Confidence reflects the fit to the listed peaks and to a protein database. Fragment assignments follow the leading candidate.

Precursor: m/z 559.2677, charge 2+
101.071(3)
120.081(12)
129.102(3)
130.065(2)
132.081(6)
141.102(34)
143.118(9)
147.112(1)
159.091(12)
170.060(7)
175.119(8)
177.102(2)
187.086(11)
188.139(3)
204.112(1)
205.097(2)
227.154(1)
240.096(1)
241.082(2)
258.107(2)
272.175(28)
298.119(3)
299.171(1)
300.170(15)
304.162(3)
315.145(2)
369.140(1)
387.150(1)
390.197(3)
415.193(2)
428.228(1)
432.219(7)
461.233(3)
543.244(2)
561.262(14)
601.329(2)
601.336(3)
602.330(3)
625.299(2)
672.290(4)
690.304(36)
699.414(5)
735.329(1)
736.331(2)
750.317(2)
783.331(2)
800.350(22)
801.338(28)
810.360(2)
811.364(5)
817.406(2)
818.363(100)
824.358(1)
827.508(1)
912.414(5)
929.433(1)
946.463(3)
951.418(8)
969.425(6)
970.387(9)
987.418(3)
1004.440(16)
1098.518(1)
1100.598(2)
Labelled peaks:
mz,ion
101.071,immonium Q
159.091,immonium W
175.119,y1
240.096,int. QE-H2O
258.107,int. QE
272.175,a2
300.170,b2
304.162,y2
315.145,int. WQ
369.140,int. QEE-H2O
387.150,int. QEE
415.193,y3-NH3
428.228,b3
432.219,y3
561.262,y4
672.290,y5-H2O
690.304,y5
800.350,y6-H2O
801.338,y6-NH3
818.363,y6
987.418,y7-NH3
1004.440,y7
Proposed peptides:
  LWQEEQER: confident, 99%
Mods: none
Elemental formula: C48H72N14O17
Calculated monoisotopic mass: 1116.5200 Da
Precursor mass error: +0.8 ppm
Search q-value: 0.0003
Precursor neutral mass: 1116.521 Da
Order not shown by the fragments: none

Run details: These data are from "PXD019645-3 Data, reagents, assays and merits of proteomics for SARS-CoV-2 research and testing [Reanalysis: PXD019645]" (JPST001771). Digestion: trypsin. The spectra were recorded on Orbitrap Fusion Lumos.